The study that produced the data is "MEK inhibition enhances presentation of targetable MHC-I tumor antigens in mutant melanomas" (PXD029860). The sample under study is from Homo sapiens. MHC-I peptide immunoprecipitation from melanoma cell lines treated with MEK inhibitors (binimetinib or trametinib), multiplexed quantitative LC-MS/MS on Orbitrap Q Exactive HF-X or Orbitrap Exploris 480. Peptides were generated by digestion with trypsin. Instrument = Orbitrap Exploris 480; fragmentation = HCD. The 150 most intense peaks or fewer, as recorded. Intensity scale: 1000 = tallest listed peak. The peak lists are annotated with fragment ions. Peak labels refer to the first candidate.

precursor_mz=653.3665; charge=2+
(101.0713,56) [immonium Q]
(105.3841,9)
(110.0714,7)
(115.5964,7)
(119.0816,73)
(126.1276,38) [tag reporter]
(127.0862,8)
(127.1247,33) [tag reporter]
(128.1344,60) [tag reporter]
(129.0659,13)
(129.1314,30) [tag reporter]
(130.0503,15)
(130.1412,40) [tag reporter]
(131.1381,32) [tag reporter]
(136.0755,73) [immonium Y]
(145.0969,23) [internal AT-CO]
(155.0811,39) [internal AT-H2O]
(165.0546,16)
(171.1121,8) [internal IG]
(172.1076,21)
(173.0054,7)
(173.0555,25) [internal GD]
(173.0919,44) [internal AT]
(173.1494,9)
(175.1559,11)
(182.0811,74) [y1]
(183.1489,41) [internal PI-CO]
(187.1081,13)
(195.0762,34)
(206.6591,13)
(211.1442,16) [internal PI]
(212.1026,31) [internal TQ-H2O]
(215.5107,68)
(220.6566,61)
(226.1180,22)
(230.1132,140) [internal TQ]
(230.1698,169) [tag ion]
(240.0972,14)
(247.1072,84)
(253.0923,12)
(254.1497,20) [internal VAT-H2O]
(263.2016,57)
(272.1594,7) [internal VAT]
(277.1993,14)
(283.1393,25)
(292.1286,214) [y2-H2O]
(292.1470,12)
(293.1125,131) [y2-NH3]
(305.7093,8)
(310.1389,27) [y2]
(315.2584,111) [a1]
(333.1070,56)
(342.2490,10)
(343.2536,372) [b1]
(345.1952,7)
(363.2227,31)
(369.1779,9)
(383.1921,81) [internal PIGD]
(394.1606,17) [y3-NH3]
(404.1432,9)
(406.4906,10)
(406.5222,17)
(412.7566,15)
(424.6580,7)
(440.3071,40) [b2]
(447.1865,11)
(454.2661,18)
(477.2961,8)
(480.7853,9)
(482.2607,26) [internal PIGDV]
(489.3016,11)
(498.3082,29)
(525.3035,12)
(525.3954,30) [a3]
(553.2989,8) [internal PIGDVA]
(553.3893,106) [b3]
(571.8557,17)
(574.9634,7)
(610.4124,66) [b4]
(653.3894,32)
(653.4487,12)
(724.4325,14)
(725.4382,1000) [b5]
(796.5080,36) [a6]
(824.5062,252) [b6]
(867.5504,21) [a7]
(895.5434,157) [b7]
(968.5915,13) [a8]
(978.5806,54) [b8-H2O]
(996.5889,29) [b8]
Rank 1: (tmt)-LPIGDVATQY (prob. 99%)
Molecular formula: C57[13C]4H97N12[15N]O18
Share of listed intensity explained: 79%
Source protein: T-complex protein 1 subunit eta (CCT7, Q99832)
Taxon: Homo sapiens
Measured neutral mass: 1304.718 Da
Order not fixed by the main ion series: none